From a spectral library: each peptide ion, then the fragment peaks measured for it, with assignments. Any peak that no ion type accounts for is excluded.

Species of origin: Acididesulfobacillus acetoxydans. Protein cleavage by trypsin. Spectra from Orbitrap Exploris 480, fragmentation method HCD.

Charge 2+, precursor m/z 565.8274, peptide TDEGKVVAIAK
```text
129.103[100] <y1-18>
130.087[45] <y1-17>
147.113[97] <y1>
189.089[45] <a2>
217.083[84] <b2>
218.152[100] <y2>
402.273[32] <y4>
448.786[76] <y9-18(2+)>
457.788[90] <y9(2+)>
501.343[39] <y5>
515.307[55] <y10(2+)>
600.415[77] <y6>
630.312[37] <b6>
729.379[29] <b7>
785.521[60] <y8>
800.419[71] <b8>
913.507[28] <b9>
914.565[63] <y9>
```
Confidence in the match: confident

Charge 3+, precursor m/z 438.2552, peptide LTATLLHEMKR
```text
110.072[16] <imm(H)>
112.088[11] <imm(R-17)>
157.110[29] <y1-18>
158.092[7] <y1-17>
175.120[100] <y1>
187.146[17] <a2>
197.130[10] <b2-18>
215.141[13] <b2>
268.166[8] <b3-18>
350.685[11] <y5(2+)>
432.254[7] <prec-18(3+)>
514.292[11] <y8(2+)>
549.813[24] <y9(2+)>
563.295[11] <y4>
600.337[21] <y10(2+)>
700.358[27] <y5>
813.442[16] <y6>
```
Confidence in the match: confident